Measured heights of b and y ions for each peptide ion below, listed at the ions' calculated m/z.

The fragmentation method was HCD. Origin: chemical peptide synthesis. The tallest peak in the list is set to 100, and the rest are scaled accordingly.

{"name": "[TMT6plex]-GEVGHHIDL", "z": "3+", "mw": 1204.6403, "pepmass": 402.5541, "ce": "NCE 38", "productMz": [132.102,247.129,287.192,355.195,416.234,423.725,480.267,497.272,515.303,537.780,572.324,709.383], "y": [29,18,31,9,100,16,1,3,16,4,53,65], "assignment": ["y1","y2","b1","b5++","b2","b6++","b7++","y4","b3","b8++","b4","b5"]}

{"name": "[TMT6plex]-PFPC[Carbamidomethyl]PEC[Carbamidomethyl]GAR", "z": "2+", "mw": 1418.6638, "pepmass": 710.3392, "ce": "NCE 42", "productMz": [175.119,246.156,303.178,327.223,463.208,474.291,689.304,731.375,849.334,946.387,957.470,1093.455,1245.559], "y": [100,5,14,7,38,72,23,29,7,35,7,10,6], "assignment": ["y1","y2","y3","b1","y4","b2","y6","b4","y7","y8","b6","y9","b9"]}

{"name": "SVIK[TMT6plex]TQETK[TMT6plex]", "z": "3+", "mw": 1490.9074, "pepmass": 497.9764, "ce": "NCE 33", "productMz": [187.108,300.192,329.228,376.276,477.323,596.869,606.366,653.411,657.450,734.425,835.472], "y": [43,8,11,32,55,71,100,34,19,26,23], "assignment": ["b2","b3","b4++","y1","y2","y6++","y3","y7++","b4","y4","y5"]}

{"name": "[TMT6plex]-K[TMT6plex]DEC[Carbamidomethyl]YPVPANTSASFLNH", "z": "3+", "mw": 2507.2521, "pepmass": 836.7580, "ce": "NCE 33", "productMz": [156.077,270.120,351.731,383.204,416.252,496.268,530.272,577.799,579.781,587.428,617.304,626.326,675.860,688.341,702.455,724.386,759.905,775.373,816.926,867.450,876.421,910.966,946.485,990.001,991.528,1061.501,1063.535,1154.592,1158.554,1177.099,1251.644,1350.713,1354.675], "y": [36,22,17,8,7,26,6,72,8,3,7,45,100,4,5,2,13,5,9,5,3,4,5,8,7,3,3,17,21,3,4,23,3], "assignment": ["y1","y2","b2++","y3","b3++","b4++","y4","b5++","y11++","b1","y5","b6++","b7++","y6","b2","b8++","b9++","y7","b10++","b11++","y8","b12++","b13++","b14++","b4","y10","b15++","b5","y11","b17++","b6","b7","y13"]}

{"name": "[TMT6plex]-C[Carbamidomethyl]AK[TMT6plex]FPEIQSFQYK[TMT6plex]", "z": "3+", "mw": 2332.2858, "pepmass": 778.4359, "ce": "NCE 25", "productMz": [376.276,390.201,409.752,483.286,515.282,539.339,596.333,652.875,667.398,684.872,716.905,760.421,814.466,833.955,897.984,901.498,937.035,965.564,972.553,979.516,1029.557,1142.641,1368.736], "y": [38,13,12,43,7,41,74,54,40,11,100,65,27,47,58,59,11,16,17,12,32,21,20], "assignment": ["y1","b1","b3++","b4++","y6++","y2","b6++","b7++","y3","y9++","b8++","b9++","y4","b10++","b11++","y5","y11++","b4","y12++","b12++","y6","y7","y9"]}